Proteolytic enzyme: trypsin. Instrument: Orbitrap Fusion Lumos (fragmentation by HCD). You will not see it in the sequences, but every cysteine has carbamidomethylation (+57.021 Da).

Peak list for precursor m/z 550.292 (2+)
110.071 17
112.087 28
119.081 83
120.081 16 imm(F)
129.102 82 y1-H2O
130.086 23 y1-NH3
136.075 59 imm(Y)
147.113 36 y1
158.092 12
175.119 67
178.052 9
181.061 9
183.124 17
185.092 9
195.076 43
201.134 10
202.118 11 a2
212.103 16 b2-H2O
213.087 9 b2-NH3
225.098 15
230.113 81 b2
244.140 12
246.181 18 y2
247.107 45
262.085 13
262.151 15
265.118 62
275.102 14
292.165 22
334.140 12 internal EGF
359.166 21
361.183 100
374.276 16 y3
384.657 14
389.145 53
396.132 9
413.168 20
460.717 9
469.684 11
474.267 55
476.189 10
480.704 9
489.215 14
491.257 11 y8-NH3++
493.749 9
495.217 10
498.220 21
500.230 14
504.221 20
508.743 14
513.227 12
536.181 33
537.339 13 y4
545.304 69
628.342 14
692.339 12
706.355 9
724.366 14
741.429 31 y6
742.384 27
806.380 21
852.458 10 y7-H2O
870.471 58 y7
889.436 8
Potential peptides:
1. TQEGFYKVK, probability 99%
Molecular formula: C51H78N12O15; Calculated monoisotopic mass: 1098.5710 Da; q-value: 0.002; Neutral mass: 1098.569 Da
Likely co-fragmented peptide: EYNM[Oxidation]ALGER, 2+, precursor 549.75. Ions: y1 175.119, y3 361.183, y4 474.267, y5 545.304, y6 692.339, y7 806.380